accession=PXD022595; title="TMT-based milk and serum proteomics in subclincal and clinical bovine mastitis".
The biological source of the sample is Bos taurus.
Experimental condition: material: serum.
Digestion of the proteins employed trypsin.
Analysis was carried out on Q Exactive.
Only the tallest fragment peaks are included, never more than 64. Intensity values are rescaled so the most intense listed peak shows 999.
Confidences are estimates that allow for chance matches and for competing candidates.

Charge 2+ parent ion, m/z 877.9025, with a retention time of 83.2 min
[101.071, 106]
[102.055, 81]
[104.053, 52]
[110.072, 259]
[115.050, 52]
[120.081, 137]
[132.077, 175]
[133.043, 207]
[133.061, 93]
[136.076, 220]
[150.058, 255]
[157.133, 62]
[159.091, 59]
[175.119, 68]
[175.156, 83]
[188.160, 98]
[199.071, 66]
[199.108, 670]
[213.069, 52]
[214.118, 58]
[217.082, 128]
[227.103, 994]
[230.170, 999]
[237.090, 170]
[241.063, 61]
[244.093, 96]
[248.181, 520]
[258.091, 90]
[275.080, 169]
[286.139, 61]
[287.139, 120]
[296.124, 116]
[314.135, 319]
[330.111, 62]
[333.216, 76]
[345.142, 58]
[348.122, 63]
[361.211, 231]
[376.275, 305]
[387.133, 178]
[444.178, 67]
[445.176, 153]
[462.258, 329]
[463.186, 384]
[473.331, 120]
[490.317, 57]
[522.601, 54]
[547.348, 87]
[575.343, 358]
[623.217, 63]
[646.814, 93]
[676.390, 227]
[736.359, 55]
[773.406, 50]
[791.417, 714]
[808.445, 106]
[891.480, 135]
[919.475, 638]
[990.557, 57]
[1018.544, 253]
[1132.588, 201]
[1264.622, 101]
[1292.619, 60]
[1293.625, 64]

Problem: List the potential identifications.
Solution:
#1 (+229.16)-MTITDQVNC(+57.02)PESM (0.99)

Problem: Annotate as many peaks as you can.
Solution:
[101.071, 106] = imm Q
[102.055, 81] = imm E
[104.053, 52] = imm M
[110.072, 259] = ?
[115.050, 52] = ?
[120.081, 137] = ?
[132.077, 175] = ?
[133.043, 207] = imm C(cam)
[133.061, 93] = ?
[136.076, 220] = ?
[150.058, 255] = y1
[157.133, 62] = ?
[159.091, 59] = ?
[175.119, 68] = ?
[175.156, 83] = ?
[188.160, 98] = ?
[199.071, 66] = ?
[199.108, 670] = ?
[213.069, 52] = ?
[214.118, 58] = ?
[217.082, 128] = ?
[227.103, 994] = ?
[230.170, 999] = cleaved tag
[237.090, 170] = y2
[241.063, 61] = ?
[244.093, 96] = ?
[248.181, 520] = ?
[258.091, 90] = ?
[275.080, 169] = ?
[286.139, 61] = ?
[287.139, 120] = ?
[296.124, 116] = int PES-H2O
[314.135, 319] = int PES
[330.111, 62] = ?
[333.216, 76] = a1
[345.142, 58] = int TDQ
[348.122, 63] = y3-H2O
[361.211, 231] = b1
[376.275, 305] = ?
[387.133, 178] = int C(+57.02)PE
[444.178, 67] = ?
[445.176, 153] = y4-H2O
[462.258, 329] = b2
[463.186, 384] = y4
[473.331, 120] = ?
[490.317, 57] = ?
[522.601, 54] = ?
[547.348, 87] = a3
[575.343, 358] = b3
[623.217, 63] = y5
[646.814, 93] = ?
[676.390, 227] = b4
[736.359, 55] = ?
[773.406, 50] = b5-H2O
[791.417, 714] = b5
[808.445, 106] = ?
[891.480, 135] = a6
[919.475, 638] = b6
[990.557, 57] = ?
[1018.544, 253] = b7
[1132.588, 201] = b8
[1264.622, 101] = a9
[1292.619, 60] = b9
[1293.625, 64] = b9+i

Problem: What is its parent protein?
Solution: Apolipoprotein D (APOD, Q32KY0), residues 177 to 189.